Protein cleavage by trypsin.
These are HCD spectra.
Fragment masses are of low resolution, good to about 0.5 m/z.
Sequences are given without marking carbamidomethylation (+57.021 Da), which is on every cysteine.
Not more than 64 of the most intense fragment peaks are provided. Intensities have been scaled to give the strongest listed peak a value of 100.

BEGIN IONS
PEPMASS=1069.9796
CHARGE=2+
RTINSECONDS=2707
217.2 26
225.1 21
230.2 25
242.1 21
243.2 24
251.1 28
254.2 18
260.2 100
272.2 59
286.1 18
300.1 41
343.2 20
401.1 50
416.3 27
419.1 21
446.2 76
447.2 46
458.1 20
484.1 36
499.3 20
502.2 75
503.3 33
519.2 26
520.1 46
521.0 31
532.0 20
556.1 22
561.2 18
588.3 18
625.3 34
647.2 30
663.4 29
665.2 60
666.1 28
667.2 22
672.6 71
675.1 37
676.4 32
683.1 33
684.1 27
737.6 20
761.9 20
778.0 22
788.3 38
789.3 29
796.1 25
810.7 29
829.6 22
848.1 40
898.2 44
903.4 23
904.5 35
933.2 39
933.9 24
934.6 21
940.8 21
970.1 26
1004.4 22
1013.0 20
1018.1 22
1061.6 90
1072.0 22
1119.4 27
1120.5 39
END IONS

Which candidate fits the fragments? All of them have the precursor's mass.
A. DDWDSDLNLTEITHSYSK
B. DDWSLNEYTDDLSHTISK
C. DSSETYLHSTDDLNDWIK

The answer is C.

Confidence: 0.99
Explained peaks:
- 260.2: y2
- 446.2: y3
- 561.2: y4
- 788.3: y6
- 903.4: y7
- 1119.4: y9
- 419.1: b4
- 520.1: b5
- 683.1: b6
- 796.1: b7
- 933.2: b8
- 242.1: y2-H2O
- 665.2: b6-H2O
- 666.1: b6-H2O M+1